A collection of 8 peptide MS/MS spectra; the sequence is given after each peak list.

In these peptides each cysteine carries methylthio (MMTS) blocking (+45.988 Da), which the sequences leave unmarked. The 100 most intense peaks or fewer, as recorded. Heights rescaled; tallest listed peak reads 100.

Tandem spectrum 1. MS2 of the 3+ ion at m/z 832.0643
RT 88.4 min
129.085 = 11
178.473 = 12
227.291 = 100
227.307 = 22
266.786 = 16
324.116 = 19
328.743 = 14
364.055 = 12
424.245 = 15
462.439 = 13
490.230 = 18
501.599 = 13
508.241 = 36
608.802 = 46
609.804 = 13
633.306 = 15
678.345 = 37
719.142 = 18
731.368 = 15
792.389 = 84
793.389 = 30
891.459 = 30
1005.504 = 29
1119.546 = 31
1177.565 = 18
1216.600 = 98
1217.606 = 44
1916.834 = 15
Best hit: VPSTGFAASSTGNTPNNVNGLALCR (high, 90%)
Labelled peaks: 1216.600 -> y_11, 792.389 -> y_7, 608.802 -> y_11^2, 1217.606 -> y_11 iso1, 678.345 -> y_6, 508.241 -> y_4, 1119.546 -> y_10, 793.389 -> y_7 iso1, 891.459 -> y_8, 1005.504 -> y_9, 324.116 -> y_2, 490.230 -> y_4-H2O, 1177.565 -> b_13, 731.368 -> b_8

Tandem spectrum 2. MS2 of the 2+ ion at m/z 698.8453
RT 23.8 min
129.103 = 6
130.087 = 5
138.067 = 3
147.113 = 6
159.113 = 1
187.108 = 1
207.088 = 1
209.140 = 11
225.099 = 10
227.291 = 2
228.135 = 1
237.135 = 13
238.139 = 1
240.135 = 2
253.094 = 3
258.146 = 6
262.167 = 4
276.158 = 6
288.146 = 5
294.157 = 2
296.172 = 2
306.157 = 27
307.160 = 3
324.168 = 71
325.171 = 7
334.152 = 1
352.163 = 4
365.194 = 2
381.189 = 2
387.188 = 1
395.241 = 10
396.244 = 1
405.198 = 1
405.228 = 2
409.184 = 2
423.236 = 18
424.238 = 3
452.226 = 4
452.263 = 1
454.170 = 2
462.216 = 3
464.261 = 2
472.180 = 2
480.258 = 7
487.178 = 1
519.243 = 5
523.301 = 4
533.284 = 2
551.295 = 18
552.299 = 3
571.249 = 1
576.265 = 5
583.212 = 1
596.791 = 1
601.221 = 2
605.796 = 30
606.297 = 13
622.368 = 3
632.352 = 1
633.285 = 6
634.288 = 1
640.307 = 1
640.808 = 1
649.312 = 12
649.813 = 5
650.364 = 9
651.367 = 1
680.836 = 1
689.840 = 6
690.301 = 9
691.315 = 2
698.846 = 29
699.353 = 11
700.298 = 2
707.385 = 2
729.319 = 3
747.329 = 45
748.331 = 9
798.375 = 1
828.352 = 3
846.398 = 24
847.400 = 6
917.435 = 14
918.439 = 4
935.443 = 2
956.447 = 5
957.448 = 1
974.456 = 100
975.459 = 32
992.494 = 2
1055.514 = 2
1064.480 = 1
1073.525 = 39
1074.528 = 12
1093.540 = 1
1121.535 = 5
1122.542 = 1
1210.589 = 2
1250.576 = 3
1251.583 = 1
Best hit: VSHVGAVGGGGGGEEK (very high, 99%)
Labelled peaks: 974.456 -> y_12, 324.168 -> b_3, 747.329 -> y_9, 1073.525 -> y_13, 975.459 -> y_12 iso1, 605.796 -> y_14^2, 698.846 -> precursor^2, 306.157 -> b_3-H2O, 846.398 -> y_10, 423.236 -> b_4, 551.295 -> b_6, 917.435 -> y_11, 237.135 -> internal HV, 606.297 -> y_14^2 iso1, 1074.528 -> y_13 iso1, 649.312 -> y_15^2, 699.353 -> precursor^2 iso1, 209.140 -> internal HV-CO, 225.099 -> internal SH, 395.241 -> a_4, 650.364 -> b_7, 748.331 -> y_9 iso1, 690.301 -> y_8, 480.258 -> b_5, 325.171 -> b_3 iso1, 258.146 -> y_2-H2O, 276.158 -> y_2, 147.113 -> y_1, 633.285 -> y_7, 689.840 -> precursor-H2O^2, 847.400 -> y_10 iso1, 129.103 -> y_1-H2O, 1121.535 -> b_14, 956.447 -> y_12-H2O, 576.265 -> y_6, 649.813 -> y_15^2 iso1, 519.243 -> y_5, 130.087 -> y_1-NH3, 523.301 -> a_6, 918.439 -> y_11 iso1, 462.216 -> y_4, 622.368 -> a_7, 424.238 -> b_4 iso1, 1250.576 -> b_15, 729.319 -> y_9-H2O, 307.160 -> b_3-H2O iso1, 552.299 -> b_6 iso1, 1210.589 -> y_14, 533.284 -> b_6-H2O, 294.157 -> internal HVG, 381.189 -> internal SHVG, 296.172 -> a_3, 992.494 -> b_13, 365.194 -> internal HVGA, 1055.514 -> y_13-H2O, 405.228 -> b_4-H2O, 707.385 -> b_8, 632.352 -> b_7-H2O, 640.307 -> y_15-H2O^2, 596.791 -> y_14-H2O^2, 957.448 -> y_12-H2O iso1, 1251.583 -> b_15 iso1, 1093.540 -> a_14, 634.288 -> y_7 iso1, 651.367 -> b_7 iso1, 452.263 -> a_5, 1122.542 -> b_14 iso1, 207.088 -> internal SH-H2O, 238.139 -> internal HV iso1, 396.244 -> a_4 iso1, 387.188 -> y_3-H2O, 640.808 -> y_15-H2O^2 iso1, 405.198 -> y_3, 159.113 -> a_2, 187.108 -> b_2, 228.135 -> internal VGA

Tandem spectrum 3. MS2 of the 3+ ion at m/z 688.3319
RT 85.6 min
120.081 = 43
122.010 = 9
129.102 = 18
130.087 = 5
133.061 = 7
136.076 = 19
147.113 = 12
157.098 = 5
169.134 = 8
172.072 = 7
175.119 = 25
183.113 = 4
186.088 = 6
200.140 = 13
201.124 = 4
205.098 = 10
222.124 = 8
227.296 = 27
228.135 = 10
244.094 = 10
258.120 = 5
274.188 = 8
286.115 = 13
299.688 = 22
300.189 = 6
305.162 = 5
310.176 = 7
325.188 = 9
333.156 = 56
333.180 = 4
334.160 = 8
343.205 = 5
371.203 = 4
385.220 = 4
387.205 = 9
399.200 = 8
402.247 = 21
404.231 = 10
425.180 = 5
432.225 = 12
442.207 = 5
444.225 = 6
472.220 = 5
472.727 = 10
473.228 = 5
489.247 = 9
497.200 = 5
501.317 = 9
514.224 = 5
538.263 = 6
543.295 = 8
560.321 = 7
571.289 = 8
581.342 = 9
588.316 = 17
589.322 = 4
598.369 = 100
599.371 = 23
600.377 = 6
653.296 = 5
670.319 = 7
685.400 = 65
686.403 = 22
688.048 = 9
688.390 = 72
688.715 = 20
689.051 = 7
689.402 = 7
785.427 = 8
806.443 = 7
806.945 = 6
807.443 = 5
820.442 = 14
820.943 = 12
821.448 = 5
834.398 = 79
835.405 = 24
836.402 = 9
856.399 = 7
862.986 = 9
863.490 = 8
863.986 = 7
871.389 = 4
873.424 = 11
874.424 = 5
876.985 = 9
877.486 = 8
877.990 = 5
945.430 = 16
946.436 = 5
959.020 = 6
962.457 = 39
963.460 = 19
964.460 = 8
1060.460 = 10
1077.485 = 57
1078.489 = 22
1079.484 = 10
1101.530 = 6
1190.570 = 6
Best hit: FGQVGVGNNLDQCSPVQVR (very high, 99%)
Labelled peaks: 598.369 -> y_5, 834.398 -> y_7, 685.400 -> y_6, 1077.485 -> y_9, 333.156 -> b_3, 120.081 -> F immonium, 962.457 -> y_8, 175.119 -> y_1, 835.405 -> y_7 iso1, 599.371 -> y_5 iso1, 299.688 -> y_5^2, 686.403 -> y_6 iso1, 1078.489 -> y_9 iso1, 402.247 -> y_3, 963.460 -> y_8 iso1, 129.102 -> internal VG-CO, 588.316 -> b_6, 945.430 -> y_8-NH3, 200.140 -> internal QV-CO, 286.115 -> internal GNN, 432.225 -> b_4, 873.424 -> b_9, 472.727 -> y_8-H2O^2, 244.094 -> internal DQ, 228.135 -> internal QV, 1079.484 -> y_9 iso2, 1060.460 -> y_9-NH3, 205.098 -> b_2, 404.231 -> a_4, 836.402 -> y_7 iso2, 489.247 -> b_5, 501.317 -> y_4, 581.342 -> y_5-NH3, 325.188 -> internal PVQ, 399.200 -> internal GNNL, 274.188 -> y_2, 334.160 -> b_3 iso1, 964.460 -> y_8 iso2, 571.289 -> b_6-NH3, 560.321 -> a_6, 856.399 -> b_9-NH3, 172.072 -> internal GN, 1101.530 -> b_11, 1190.570 -> y_10, 186.088 -> internal GQ, 300.189 -> y_5^2 iso1, 600.377 -> y_5 iso2, 874.424 -> b_9 iso1, 946.436 -> y_8-NH3 iso1, 157.098 -> internal VG, 343.205 -> y_6^2, 305.162 -> a_3, 473.228 -> y_8-H2O^2 iso1, 472.220 -> b_5-NH3, 385.220 -> y_3-NH3, 589.322 -> b_6 iso1

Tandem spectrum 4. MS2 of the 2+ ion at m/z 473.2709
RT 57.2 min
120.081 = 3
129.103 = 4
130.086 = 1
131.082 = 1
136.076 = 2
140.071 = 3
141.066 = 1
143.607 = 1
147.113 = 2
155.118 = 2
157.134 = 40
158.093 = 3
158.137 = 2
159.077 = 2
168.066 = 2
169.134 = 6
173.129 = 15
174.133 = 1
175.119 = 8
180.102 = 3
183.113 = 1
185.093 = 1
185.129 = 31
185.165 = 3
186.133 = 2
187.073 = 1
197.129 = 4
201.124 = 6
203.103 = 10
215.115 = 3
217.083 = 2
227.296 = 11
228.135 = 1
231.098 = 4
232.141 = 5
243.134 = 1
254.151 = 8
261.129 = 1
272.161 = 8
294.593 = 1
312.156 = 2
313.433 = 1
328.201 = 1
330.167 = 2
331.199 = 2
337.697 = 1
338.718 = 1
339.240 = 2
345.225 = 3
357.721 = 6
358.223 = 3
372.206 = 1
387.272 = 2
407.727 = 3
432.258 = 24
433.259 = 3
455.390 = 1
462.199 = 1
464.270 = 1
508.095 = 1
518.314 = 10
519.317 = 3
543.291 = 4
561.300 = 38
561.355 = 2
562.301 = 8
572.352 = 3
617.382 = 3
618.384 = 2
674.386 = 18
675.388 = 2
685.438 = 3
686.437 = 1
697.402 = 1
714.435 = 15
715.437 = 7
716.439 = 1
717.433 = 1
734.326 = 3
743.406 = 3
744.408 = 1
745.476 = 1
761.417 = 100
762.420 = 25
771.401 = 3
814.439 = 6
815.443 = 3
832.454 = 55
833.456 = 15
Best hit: IASLESIGR (very high, 99%)
Labelled peaks: 761.417 -> y_7, 832.454 -> y_8, 157.134 -> a_2, 561.300 -> y_5, 185.129 -> b_2, 762.420 -> y_7 iso1, 432.258 -> y_4, 674.386 -> y_6, 173.129 -> internal SL-CO, 833.456 -> y_8 iso1, 272.161 -> b_3, 254.151 -> b_3-H2O, 562.301 -> y_5 iso1, 175.119 -> y_1, 814.439 -> y_8-H2O, 201.124 -> internal SL, 232.141 -> y_2, 543.291 -> y_5-H2O, 407.727 -> y_8-H2O^2, 345.225 -> y_3, 215.115 -> y_2-NH3, 815.443 -> y_8-H2O iso1, 158.093 -> y_1-NH3, 433.259 -> y_4 iso1, 743.406 -> y_7-H2O, 330.167 -> internal SLE, 159.077 -> internal AS, 675.388 -> y_6 iso1, 186.133 -> b_2 iso1, 158.137 -> a_2 iso1, 312.156 -> internal SLE-H2O, 217.083 -> internal ES, 183.113 -> internal SL-H2O, 174.133 -> internal SL-CO iso1, 243.134 -> internal LE, 337.697 -> y_6^2, 464.270 -> precursor-H2O^2, 328.201 -> y_3-NH3, 131.082 -> internal AS-CO, 372.206 -> y_7-H2O^2, 141.066 -> internal AS-H2O, 744.408 -> y_7-H2O iso1

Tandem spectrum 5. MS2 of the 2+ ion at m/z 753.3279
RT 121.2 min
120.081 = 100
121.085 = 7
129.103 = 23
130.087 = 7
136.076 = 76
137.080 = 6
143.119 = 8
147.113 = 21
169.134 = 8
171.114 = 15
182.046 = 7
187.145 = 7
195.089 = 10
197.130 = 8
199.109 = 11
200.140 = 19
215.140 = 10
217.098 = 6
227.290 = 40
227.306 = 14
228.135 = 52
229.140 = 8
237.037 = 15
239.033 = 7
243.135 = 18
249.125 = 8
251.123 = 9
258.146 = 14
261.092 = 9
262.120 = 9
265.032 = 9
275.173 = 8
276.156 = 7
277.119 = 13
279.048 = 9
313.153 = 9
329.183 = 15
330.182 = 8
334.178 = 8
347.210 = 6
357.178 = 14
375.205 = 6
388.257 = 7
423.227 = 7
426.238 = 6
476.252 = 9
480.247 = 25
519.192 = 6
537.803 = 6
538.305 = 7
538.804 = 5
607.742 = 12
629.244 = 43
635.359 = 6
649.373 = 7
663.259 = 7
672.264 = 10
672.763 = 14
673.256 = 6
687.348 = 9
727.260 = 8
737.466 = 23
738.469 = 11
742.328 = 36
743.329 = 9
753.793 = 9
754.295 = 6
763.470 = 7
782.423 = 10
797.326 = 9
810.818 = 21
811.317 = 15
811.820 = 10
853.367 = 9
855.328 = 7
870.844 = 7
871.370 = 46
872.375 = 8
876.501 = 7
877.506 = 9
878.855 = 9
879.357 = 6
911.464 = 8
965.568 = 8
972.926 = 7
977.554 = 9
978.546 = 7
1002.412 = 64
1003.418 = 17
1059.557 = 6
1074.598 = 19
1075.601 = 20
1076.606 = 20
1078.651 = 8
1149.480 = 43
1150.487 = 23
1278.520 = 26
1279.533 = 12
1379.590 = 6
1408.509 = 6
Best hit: GGIEFMELCGFEK (very high, 99%)
Labelled peaks: 120.081 -> F immonium, 1002.412 -> y_8, 228.135 -> b_3, 871.370 -> y_7, 629.244 -> y_5, 1149.480 -> y_9, 742.328 -> y_6, 1278.520 -> y_10, 480.247 -> y_4, 1150.487 -> y_9 iso1, 129.103 -> y_1-H2O, 147.113 -> y_1, 200.140 -> a_3, 1003.418 -> y_8 iso1, 329.183 -> a_4, 258.146 -> y_2-H2O, 357.178 -> b_4, 1279.533 -> y_10 iso1, 743.329 -> y_6 iso1, 853.367 -> y_7-H2O, 872.375 -> y_7 iso1, 229.140 -> b_3 iso1, 276.156 -> y_2, 423.227 -> y_3, 121.085 -> F immonium iso1, 130.087 -> y_1-NH3

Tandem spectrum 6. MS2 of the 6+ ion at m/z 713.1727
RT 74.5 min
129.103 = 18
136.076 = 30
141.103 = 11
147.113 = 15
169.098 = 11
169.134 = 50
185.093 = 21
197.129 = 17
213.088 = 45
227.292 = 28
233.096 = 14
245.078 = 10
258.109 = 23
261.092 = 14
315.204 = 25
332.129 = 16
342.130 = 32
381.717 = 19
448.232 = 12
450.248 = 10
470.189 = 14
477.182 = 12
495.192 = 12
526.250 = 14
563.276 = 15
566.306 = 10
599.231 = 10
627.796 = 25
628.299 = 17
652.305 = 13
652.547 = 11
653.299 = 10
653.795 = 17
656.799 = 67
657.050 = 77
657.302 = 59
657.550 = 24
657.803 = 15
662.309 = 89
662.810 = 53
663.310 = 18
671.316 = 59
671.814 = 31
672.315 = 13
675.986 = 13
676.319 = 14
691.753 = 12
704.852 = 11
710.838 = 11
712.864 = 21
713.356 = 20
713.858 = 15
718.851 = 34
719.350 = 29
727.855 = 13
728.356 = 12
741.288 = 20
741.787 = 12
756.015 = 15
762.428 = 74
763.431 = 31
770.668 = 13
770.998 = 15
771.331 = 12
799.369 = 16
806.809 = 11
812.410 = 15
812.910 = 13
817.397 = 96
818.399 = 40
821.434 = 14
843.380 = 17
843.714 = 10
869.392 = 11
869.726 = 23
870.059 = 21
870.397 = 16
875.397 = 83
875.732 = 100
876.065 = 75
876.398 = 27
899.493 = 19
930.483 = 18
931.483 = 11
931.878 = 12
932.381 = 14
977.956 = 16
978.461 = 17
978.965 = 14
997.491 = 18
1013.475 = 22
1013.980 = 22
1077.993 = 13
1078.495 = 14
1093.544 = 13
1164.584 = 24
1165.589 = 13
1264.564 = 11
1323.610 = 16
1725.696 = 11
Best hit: APEDLKDEVQESIPVPDEQEASEDHDEVMLHPVHNPAK (very high, 99%)
Labelled peaks: 875.732 -> y_23^3 iso1, 817.397 -> b_15-NH3^2, 662.309 -> b_12-H2O^2, 875.397 -> y_23^3, 876.065 -> y_23^3 iso2, 762.428 -> y_7, 671.316 -> b_12^2, 662.810 -> b_12-H2O^2 iso1, 169.134 -> internal PV-CO, 213.088 -> internal PD, 718.851 -> b_13-H2O^2, 342.130 -> internal PED, 763.431 -> y_7 iso1, 671.814 -> b_12^2 iso1, 719.350 -> b_13-H2O^2 iso1, 876.398 -> y_23^3 iso3, 627.796 -> b_11^2, 315.204 -> y_3, 258.109 -> internal QE, 1013.475 -> y_18^2, 1013.980 -> y_18^2 iso1, 185.093 -> internal PD-CO, 381.717 -> y_7^2, 899.493 -> y_8, 997.491 -> b_9, 663.310 -> b_12-H2O^2 iso2, 129.103 -> y_1-H2O, 197.129 -> internal PV, 978.461 -> y_17^2 iso1, 628.299 -> b_11^2 iso1, 1323.610 -> b_12-H2O, 977.956 -> y_17^2, 812.410 -> y_14^2, 147.113 -> y_1, 563.276 -> b_10^2, 676.319 -> y_18^3 iso1, 470.189 -> internal PDEQ, 978.965 -> y_17^2 iso2, 526.250 -> b_5, 1078.495 -> y_19^2 iso1, 812.910 -> y_14^2 iso1, 727.855 -> b_13^2, 675.986 -> y_18^3, 652.305 -> y_17^3, 1077.993 -> y_19^2, 672.315 -> b_12^2 iso2, 448.232 -> internal PVHN, 728.356 -> b_13^2 iso1, 141.103 -> a_2, 169.098 -> b_2, 599.231 -> internal PDEQE, 245.078 -> internal ED, 566.306 -> y_5, 450.248 -> y_8^2

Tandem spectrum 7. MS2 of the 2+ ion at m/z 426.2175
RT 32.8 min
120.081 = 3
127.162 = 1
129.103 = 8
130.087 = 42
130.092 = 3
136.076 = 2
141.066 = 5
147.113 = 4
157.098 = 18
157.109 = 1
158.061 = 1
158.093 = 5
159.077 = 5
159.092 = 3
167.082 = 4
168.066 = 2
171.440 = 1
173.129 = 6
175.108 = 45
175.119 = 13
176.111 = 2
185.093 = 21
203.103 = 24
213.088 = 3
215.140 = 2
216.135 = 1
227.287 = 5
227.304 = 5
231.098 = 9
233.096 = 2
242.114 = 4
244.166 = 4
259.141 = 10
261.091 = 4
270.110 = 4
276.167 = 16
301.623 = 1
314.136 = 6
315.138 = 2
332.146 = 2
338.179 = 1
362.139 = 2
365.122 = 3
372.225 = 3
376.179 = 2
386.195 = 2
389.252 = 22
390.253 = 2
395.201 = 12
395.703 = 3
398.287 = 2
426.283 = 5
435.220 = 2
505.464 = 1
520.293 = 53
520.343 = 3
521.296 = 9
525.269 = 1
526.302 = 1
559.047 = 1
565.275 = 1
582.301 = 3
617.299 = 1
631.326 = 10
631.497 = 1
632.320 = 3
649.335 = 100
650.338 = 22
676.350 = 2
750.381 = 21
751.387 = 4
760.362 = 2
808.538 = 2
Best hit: TTEMITR (very high, 99%)
Labelled peaks: 649.335 -> y_5, 520.293 -> y_4, 175.108 -> a_2, 203.103 -> b_2, 650.338 -> y_5 iso1, 389.252 -> y_3, 185.093 -> b_2-H2O, 750.381 -> y_6, 276.167 -> y_2, 175.119 -> y_1, 259.141 -> y_2-NH3, 631.326 -> y_5-H2O, 521.296 -> y_4 iso1, 231.098 -> internal TE, 314.136 -> b_3-H2O, 158.093 -> y_1-NH3, 261.091 -> internal EM, 751.387 -> y_6 iso1, 372.225 -> y_3-NH3, 213.088 -> internal TE-H2O, 176.111 -> a_2 iso1, 332.146 -> b_3, 390.253 -> y_3 iso1, 233.096 -> internal EM-CO, 362.139 -> internal TEM, 315.138 -> b_3-H2O iso1, 215.140 -> internal IT, 157.109 -> y_1-H2O

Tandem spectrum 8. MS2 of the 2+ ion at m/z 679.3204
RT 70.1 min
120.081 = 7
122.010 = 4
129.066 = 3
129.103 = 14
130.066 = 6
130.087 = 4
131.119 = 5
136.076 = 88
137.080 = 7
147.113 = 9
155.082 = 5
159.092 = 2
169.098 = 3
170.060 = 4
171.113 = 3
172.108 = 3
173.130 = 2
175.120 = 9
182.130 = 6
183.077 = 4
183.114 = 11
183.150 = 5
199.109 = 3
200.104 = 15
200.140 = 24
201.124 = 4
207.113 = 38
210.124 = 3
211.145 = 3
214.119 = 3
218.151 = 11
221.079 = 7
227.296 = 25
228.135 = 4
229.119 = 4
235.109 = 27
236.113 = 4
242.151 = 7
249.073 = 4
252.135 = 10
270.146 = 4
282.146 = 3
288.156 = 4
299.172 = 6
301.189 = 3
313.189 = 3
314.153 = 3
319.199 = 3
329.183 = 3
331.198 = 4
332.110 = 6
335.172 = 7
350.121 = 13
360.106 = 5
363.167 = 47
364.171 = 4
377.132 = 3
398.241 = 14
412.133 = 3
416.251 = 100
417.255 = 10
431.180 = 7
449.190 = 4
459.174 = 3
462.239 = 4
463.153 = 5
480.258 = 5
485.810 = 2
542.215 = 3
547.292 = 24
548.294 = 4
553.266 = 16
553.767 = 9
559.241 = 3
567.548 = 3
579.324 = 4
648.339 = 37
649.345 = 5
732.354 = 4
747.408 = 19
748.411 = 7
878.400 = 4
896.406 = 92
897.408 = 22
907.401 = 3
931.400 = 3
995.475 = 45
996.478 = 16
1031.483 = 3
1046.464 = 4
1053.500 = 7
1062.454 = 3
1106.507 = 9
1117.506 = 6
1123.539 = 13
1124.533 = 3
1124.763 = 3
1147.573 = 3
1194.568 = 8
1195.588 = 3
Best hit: YAQVCVTMPTAK (very high, 99%)
Labelled peaks: 416.251 -> y_4, 896.406 -> y_8, 136.076 -> Y immonium, 363.167 -> b_3, 995.475 -> y_9, 207.113 -> a_2, 648.339 -> y_6, 235.109 -> b_2, 200.140 -> y_2-H2O, 547.292 -> y_5, 897.408 -> y_8 iso1, 747.408 -> y_7, 553.266 -> y_10-H2O^2, 996.478 -> y_9 iso1, 200.104 -> internal AQ, 398.241 -> y_4-H2O, 129.103 -> y_1-H2O, 1123.539 -> y_10, 350.121 -> internal CVT, 218.151 -> y_2, 252.135 -> internal PTA-H2O, 417.255 -> y_4 iso1, 1106.507 -> y_10-NH3, 147.113 -> y_1, 553.767 -> y_10-H2O^2 iso1, 1194.568 -> y_11, 137.080 -> Y immonium iso1, 335.172 -> a_3, 221.079 -> internal VC-CO, 748.411 -> y_7 iso1, 332.110 -> internal CVT-H2O, 299.172 -> internal AQV, 649.345 -> y_6 iso1, 878.400 -> y_8-H2O, 270.146 -> internal PTA, 228.135 -> internal QV, 249.073 -> internal VC, 130.087 -> y_1-NH3, 364.171 -> b_3 iso1, 462.239 -> b_4, 548.294 -> y_5 iso1, 449.190 -> internal VCVT, 236.113 -> b_2 iso1, 201.124 -> y_2-NH3, 319.199 -> y_3, 171.113 -> internal PT-CO, 301.189 -> y_3-H2O, 377.132 -> internal QVC, 199.109 -> internal PT, 172.108 -> internal AQ-CO, 1124.533 -> y_10 iso1

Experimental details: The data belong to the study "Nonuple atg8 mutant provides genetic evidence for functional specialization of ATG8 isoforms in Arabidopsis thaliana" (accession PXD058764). Source species: Arabidopsis thaliana. Seedlings in ½ MS or nitrogen-free ½ MS overnight, 50 µM biotin 1 h; streptavidin pull-down, on-bead trypsin digestion; nanoLC C18 120 min gradient, Orbitrap Exploris 480 DDA with FAIMS (CV −45/−60/−75 V). Sample details: strain: Col-0; material: seedlings, 7-day-old; extract: streptavidin pull-down of biotinylated proteins, on-bead trypsin digest. The proteins underwent trypsin digestion. Tandem mass spectra were obtained on Orbitrap Exploris 480 by means of HCD fragmentation.